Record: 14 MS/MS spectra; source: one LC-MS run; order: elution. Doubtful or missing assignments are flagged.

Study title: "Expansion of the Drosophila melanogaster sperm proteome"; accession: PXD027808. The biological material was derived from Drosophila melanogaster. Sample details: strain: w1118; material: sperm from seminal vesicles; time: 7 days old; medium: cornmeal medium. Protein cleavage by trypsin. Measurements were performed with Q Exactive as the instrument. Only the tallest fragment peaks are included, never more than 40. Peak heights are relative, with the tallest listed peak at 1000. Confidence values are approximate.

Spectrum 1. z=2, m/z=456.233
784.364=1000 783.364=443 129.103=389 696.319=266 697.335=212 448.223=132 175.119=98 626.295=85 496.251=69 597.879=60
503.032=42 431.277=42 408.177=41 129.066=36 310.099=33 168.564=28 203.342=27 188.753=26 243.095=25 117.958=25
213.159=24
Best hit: KSAESYAR
Probability: 90%
Modifications: none
Formula: C38H62N12O14
Calculated mass: 910.4508 Da
Protein's organism: Drosophila melanogaster
Precursor neutral mass: 910.451 Da
Ion assignments: y7 = 783.364 | y6 = 696.319 | y1 = 175.119 | y4 = 496.251

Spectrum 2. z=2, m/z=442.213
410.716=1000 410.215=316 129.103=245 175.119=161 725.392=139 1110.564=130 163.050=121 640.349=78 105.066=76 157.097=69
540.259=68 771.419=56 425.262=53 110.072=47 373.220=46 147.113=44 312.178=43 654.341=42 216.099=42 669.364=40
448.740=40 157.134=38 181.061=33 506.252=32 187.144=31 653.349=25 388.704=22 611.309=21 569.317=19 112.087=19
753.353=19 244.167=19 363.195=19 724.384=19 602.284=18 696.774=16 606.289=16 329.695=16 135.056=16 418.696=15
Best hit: GGTGGAGGGHR
Probability: 45%
Other candidates: something else - 55%
Precursor neutral mass: 882.411 Da
Ion assignments: y1 = 175.119 | imm. H = 110.072 | y2 = 312.178 | b3 = 216.099 | y7 = 611.309 | imm. R-NH3 = 112.087

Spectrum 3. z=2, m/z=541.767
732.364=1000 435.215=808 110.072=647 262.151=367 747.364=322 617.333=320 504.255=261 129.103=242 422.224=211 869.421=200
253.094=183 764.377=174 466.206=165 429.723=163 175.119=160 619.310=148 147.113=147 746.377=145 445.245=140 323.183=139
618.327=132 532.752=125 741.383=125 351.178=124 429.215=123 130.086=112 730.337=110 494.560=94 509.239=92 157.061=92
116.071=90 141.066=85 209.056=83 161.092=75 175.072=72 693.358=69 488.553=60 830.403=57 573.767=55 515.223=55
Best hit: GGVHDISNQR
Probability: 80%
Other candidates: something else - 20%
Precursor neutral mass: 1081.519 Da
Ion assignments: y6 = 732.364 | y7^2+ = 435.215 | imm. H = 110.072 | y5 = 617.333 | y4 = 504.255 | y7 = 869.421 | int. HD = 253.094 | b5 = 466.206 | y1 = 175.119 | a4 = 323.183 | b4 = 351.178

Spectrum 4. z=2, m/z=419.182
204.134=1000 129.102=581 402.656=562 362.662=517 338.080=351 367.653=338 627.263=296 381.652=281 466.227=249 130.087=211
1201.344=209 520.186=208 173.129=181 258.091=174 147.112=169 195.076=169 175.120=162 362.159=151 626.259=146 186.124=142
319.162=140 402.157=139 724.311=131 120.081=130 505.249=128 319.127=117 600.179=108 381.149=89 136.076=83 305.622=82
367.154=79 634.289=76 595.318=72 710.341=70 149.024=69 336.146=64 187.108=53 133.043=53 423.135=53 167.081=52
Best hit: NPC(cam)FDGK
Probability: 98%
Modifications: carbamidomethylation on C3
Formula: C35H52N10O12S
Calculated mass: 836.3487 Da
Precursor neutral mass: 836.349 Da
Ion assignments: y2 = 204.134 | y1-H2O = 129.102 | y4 = 466.227 | y1-NH3 = 130.087 | int. PC(cam)FD = 520.186 | y1 = 147.112 | b2-NH3 = 195.076 | y6^2+ = 362.159 | y5 = 626.259 | y2-H2O = 186.124 | y3 = 319.162 | imm. F = 120.081 | y2-NH3 = 187.108 | imm. C(cam) = 133.043 | int. C(cam)FD = 423.135

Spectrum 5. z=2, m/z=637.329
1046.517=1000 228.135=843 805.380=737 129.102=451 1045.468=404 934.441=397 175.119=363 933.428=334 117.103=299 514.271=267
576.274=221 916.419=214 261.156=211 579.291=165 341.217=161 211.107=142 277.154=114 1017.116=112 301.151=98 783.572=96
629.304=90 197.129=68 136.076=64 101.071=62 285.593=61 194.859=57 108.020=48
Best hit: VQLQTQSQADR
Probability: 95%
Modifications: none
Formula: C51H88N18O20
Calculated mass: 1272.6422 Da
Protein's organism: Drosophila melanogaster
Precursor neutral mass: 1272.643 Da
Ion assignments: y9 = 1046.517 | b2 = 228.135 | y7 = 805.380 | y1 = 175.119 | y8 = 933.428 | y5 = 576.274 | y8-NH3 = 916.419 | y10-NH3^2+ = 579.291 | b3 = 341.217 | b2-NH3 = 211.107 | imm. Q = 101.071

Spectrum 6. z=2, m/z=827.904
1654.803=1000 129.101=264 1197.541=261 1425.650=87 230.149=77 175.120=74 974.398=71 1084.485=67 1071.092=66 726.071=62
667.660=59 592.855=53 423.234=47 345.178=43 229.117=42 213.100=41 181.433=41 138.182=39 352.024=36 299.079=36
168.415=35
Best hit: TKDLGGQSTTQDFTR
Probability: 90%
Modifications: none
Formula: C68H111N21O27
Calculated mass: 1653.7958 Da
Protein's organism: Drosophila melanogaster
Precursor neutral mass: 1653.793 Da
Ion assignments: precursor = 1654.803 | y11 = 1197.541 | y13 = 1425.650 | b2 = 230.149 | y1 = 175.120 | y3 = 423.234 | b3 = 345.178

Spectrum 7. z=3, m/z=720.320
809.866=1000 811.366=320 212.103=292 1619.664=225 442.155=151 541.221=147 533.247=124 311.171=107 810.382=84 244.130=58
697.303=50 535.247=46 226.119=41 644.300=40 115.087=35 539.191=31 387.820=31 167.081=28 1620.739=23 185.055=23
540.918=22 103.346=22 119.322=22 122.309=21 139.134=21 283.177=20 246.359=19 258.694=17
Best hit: DDPNVPQQC(cam)GC(cam)LGGKPC(cam)TR
Probability: 60%
Other candidates: something else - 40%
Precursor neutral mass: 2157.938 Da
Ion assignments: y14^2+ = 809.866 | int. PN = 212.103 | b4 = 442.155 | b5 = 541.221 | y4 = 533.247 | int. PNV = 311.171 | y12^2+ = 697.303 | int. PQ = 226.119 | int. GKP = 283.177

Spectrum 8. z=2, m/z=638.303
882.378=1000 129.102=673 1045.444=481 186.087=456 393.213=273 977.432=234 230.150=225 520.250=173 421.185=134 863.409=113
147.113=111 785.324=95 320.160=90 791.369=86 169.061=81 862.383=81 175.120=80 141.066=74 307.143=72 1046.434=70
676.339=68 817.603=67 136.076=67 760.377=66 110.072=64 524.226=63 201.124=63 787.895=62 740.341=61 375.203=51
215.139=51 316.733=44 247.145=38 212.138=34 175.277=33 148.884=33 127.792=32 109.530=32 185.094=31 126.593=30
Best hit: no reliable match
Precursor neutral mass: 1274.591 Da

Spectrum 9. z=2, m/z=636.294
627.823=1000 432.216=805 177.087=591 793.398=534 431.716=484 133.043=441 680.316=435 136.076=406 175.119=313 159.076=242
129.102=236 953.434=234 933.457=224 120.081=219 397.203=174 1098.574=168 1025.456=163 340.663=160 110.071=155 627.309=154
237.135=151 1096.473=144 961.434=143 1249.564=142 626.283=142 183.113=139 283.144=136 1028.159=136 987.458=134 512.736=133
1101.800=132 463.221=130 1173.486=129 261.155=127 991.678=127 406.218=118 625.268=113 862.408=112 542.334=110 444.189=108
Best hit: no peptide assigned
Precursor neutral mass: 1270.573 Da

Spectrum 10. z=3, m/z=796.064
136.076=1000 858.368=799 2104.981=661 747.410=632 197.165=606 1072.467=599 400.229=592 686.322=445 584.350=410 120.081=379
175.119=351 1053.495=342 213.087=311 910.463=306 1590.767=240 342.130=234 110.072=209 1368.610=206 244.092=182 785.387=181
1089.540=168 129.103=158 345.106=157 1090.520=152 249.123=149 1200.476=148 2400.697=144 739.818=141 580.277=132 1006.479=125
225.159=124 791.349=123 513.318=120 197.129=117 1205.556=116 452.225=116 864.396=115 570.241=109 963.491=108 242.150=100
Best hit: no peptide assigned
Precursor neutral mass: 2385.170 Da

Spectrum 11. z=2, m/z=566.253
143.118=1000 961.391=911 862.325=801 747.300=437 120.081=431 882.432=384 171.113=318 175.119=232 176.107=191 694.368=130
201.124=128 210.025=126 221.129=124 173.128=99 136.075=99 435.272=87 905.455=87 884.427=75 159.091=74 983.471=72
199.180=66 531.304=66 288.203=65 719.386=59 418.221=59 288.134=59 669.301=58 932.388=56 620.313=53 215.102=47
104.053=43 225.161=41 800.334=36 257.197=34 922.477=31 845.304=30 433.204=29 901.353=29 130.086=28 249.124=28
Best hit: SLMMSMFER
Probability: 65%
Other candidates: something else - 35%
Precursor neutral mass: 1130.491 Da
Ion assignments: imm. F = 120.081 | y1 = 175.119 | b2 = 201.124 | a2 = 173.128 | y5 = 669.301 | imm. M = 104.053 | y6 = 800.334

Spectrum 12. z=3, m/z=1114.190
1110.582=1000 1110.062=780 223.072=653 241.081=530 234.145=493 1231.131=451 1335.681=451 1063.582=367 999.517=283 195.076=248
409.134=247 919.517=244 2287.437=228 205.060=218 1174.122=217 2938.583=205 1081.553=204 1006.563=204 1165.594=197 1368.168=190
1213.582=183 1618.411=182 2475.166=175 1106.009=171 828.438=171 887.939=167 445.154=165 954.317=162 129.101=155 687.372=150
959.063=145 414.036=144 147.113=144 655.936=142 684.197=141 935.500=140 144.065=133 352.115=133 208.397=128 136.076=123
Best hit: none found
Precursor neutral mass: 3339.548 Da

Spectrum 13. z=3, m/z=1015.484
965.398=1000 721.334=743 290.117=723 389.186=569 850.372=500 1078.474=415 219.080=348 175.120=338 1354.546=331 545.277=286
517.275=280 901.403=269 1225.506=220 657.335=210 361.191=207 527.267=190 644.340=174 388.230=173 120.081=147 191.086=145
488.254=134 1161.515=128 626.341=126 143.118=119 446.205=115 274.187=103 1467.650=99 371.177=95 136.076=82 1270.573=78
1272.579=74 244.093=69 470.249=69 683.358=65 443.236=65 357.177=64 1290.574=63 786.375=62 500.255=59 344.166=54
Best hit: no reliable match
Precursor neutral mass: 3043.430 Da

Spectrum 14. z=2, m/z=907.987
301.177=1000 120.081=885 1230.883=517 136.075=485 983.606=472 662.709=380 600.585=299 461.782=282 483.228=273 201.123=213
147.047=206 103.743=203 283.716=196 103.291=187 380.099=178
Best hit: not identified
Precursor neutral mass: 1813.959 Da